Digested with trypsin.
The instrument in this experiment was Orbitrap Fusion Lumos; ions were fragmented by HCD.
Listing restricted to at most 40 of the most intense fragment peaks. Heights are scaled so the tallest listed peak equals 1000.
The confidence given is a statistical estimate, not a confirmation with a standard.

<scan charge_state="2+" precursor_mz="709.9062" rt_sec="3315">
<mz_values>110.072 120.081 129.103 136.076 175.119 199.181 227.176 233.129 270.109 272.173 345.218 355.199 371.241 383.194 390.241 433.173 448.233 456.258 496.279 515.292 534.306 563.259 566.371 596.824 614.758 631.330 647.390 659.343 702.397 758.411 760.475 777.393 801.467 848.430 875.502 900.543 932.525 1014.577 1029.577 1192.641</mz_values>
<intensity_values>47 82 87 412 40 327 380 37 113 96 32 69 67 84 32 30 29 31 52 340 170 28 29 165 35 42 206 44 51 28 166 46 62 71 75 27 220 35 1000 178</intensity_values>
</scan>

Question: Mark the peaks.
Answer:
175.119 y1 +R
272.173 y2 +P
371.241 y3 +V
534.306 y4 +Y
647.390 y5 +L
760.475 y6 +I
875.502 y7 +D
932.525 y8 +G
1029.577 y9 +P
515.292 y9++
1192.641 y10 +Y
596.824 y10++
227.176 b2 +LL
390.241 b3 +Y
659.343 b6 +PGD
199.181 a2
270.109 PGD internal
383.194 PGDI internal
433.173 YPGD internal
496.279 PGDIL internal
136.076 imm(Y)

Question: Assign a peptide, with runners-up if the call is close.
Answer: LLYPGDILYVPR [confident]